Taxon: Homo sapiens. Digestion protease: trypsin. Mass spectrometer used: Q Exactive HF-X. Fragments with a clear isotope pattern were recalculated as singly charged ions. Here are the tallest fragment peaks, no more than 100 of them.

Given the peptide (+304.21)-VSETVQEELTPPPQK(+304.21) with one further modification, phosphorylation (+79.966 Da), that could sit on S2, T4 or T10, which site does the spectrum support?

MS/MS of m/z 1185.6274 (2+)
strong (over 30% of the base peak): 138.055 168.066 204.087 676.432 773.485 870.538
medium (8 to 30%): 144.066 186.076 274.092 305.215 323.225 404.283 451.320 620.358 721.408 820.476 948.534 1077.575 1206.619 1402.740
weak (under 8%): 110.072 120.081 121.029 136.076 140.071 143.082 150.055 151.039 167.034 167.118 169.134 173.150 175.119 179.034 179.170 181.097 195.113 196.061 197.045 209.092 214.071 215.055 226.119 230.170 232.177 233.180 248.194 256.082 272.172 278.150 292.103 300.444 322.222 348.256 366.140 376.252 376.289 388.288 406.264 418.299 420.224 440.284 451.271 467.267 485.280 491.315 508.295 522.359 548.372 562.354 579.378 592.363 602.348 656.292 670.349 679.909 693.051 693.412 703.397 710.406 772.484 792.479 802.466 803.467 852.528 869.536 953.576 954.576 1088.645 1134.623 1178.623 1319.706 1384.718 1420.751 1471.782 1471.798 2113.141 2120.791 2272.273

T10 bears the modification, and the peptide is (+304.21)-VSETVQEELT(+79.97)PPPQK(+304.21). T10 fits b4 at 721.408, b6 at 948.534 and b8 at 1206.619; the alternative, T4, fails to. Checked against b4 at 721.408, b6 at 948.534 and b8 at 1206.619: T10 fits, no fit for S2.

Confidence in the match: almost certain, 99%
Ions assigned: 451.320 (y1) | 579.378 (y2) | 676.432 (y3) | 773.485 (y4) | 870.538 (y5) | 404.283 (b1) | 491.315 (b2) | 620.358 (b3) | 721.408 (b4) | 820.476 (b5) | 948.534 (b6) | 1077.575 (b7) | 1206.619 (b8) | 1319.706 (b9) | 562.354 (y2-NH3) | 953.576 (y6-H3PO4) | 602.348 (b3-H2O) | 703.397 (b4-H2O) | 802.466 (b5-H2O) | 1402.740 (b10-H3PO4) | 376.289 (a1) | 592.363 (a3) | 693.412 (a4) | 792.479 (a5) | 1178.623 (a8) | 167.118 (int(PP-CO)) | 195.113 (int(PP)) | 226.119 (int(PQ)) | 420.224 (int(PPPQ)) | 305.215 (intact tag)